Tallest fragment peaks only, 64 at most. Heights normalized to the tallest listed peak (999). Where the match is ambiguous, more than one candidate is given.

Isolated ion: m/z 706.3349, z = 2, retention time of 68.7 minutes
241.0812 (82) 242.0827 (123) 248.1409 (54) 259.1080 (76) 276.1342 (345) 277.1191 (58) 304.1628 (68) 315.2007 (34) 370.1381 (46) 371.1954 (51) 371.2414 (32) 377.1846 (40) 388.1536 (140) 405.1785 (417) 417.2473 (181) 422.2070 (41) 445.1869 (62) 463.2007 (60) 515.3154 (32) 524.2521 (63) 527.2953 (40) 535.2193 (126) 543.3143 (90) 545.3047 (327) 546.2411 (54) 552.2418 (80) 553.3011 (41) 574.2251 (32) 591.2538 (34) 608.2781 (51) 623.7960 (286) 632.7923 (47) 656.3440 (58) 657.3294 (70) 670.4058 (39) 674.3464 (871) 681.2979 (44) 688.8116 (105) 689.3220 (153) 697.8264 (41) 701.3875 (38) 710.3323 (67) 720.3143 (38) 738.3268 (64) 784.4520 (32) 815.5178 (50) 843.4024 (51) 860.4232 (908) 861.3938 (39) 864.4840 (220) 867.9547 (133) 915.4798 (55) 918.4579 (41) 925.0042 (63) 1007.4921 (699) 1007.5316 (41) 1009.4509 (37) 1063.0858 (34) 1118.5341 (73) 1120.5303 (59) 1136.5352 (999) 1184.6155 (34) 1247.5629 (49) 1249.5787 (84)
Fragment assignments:
| m/z | ion |
|---|---|
| 248.1409 | a2 |
| 259.1080 | b2-17 |
| 276.1342 | b2 |
| 277.1191 | int(EF) |
| 304.1628 | y2 |
| 371.1954 | int(EQL) |
| 377.1846 | a3 |
| 388.1536 | b3-17 |
| 405.1785 | b3 |
| 417.2473 | y3 |
| 422.2070 | y6-17(2+) |
| 445.1869 | int(EFW-18) |
| 463.2007 | int(EFW) |
| 524.2521 | a4 |
| 527.2953 | y4-18 |
| 535.2193 | b4-17 |
| 545.3047 | y4 |
| 552.2418 | b4 |
| 591.2538 | int(QEFW) |
| 623.7960 | y9-18(2+) |
| 632.7923 | y9(2+) |
| 656.3440 | y5-18 |
| 657.3294 | y5-17 |
| 674.3464 | y5 |
| 697.8264 | parent-17(2+) |
| 710.3323 | a5 |
| 720.3143 | b5-18 |
| 738.3268 | b5 |
| 843.4024 | y6-17 |
| 860.4232 | y6 |
| 1007.4921 | y7 |
| 1118.5341 | y8-18 |
| 1136.5352 | y8 |
| 1247.5629 | y9-17 |
Peptide call: FQEFWEQLER
How sure: 0.99
Modified residues: none
Formula: C66H90N16O19
Monoisotopic mass: 1410.6568 Da
Intensity explained: 77%
Bond coverage: 8 of 9
Precursor neutral mass: 1410.655 Da
Stretches of unproven order: E9-R10

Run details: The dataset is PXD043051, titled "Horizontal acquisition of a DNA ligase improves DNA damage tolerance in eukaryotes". The biological material was derived from Adineta vaga. Sample details: material: whole animal soluble protein extract. The digestion used trypsin. Instrument of acquisition: timsTOF Pro.